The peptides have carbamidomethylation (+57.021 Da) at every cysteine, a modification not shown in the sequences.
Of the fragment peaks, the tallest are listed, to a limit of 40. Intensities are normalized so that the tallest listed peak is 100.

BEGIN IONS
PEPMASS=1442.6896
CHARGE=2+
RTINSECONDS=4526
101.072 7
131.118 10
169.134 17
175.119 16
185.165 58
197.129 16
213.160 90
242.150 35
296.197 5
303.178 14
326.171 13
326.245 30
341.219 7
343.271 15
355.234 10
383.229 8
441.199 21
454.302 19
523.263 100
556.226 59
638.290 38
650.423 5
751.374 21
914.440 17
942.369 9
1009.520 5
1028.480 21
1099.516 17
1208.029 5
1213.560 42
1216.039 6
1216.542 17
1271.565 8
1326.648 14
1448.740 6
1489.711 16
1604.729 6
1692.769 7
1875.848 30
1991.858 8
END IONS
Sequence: VILQPVEDDPSSDYINANYIDGYQR
Probability: 99%
Other contenders: none close
PTMs: none | Elemental formula: C127H190N32O45 | Theoretical neutral mass: 2883.3563 Da | Matched intensity: 91% | Bond coverage: 17 of 24 | Precursor neutral mass: 2883.365 Da
Ion assignments: 101.072 is immonium Q, 169.134 is internal-PV-CO, 175.119 is y1, 185.165 is a2, 197.129 is internal-PV, 213.160 is b2, 242.150 is internal-LQ, 303.178 is y2, 326.171 is internal-PVE, 326.245 is b3, 355.234 is internal-ILQ, 441.199 is internal-PVED, 454.302 is b4, 523.263 is y4, 556.226 is internal-PVEDD, 638.290 is y5, 650.423 is b6, 751.374 is y6, 914.440 is y7, 1009.520 is b9, 1028.480 is y8, 1099.516 is y9, 1213.560 is y10, 1216.039 is y21 2+, 1216.542 is y21 2+ M+1, 1271.565 is y22-NH3 2+, 1326.648 is y11, 1489.711 is y12, 1604.729 is y13, 1875.848 is y16

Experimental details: Derived from Homo sapiens. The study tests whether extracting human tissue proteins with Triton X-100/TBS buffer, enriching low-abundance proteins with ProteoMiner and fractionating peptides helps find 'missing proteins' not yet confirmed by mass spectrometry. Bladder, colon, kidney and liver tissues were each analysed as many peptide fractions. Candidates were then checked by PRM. Conditions of this sample: material: kidney tissue; method: LC-MS/MS, Q Exactive HF. Digested with trypsin. Note that fragmentation was by HCD.